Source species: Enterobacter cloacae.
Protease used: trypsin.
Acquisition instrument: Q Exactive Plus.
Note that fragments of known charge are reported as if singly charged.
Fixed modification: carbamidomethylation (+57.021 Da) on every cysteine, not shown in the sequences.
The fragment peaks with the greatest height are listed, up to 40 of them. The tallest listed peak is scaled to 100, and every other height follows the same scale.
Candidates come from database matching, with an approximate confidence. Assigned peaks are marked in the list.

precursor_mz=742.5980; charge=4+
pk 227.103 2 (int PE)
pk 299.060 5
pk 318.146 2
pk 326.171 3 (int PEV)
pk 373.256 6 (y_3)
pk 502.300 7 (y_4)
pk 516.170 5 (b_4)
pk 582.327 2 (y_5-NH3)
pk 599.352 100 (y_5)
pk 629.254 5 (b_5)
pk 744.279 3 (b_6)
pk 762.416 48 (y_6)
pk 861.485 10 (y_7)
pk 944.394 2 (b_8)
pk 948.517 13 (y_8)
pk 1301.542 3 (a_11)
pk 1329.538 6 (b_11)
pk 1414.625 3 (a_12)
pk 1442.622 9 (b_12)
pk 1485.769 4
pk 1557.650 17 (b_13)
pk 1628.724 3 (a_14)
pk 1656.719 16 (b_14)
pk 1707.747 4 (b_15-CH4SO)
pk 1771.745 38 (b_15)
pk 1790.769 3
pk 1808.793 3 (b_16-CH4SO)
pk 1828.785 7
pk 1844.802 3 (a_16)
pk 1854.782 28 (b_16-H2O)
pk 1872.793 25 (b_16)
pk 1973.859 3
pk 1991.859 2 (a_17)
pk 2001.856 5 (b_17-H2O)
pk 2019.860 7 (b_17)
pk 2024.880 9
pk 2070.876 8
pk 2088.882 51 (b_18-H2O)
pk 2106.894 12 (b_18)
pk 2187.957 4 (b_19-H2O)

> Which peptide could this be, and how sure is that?
SCMHLDTVM[+15.9949]THIDVDTFSVYPEVVR, 99%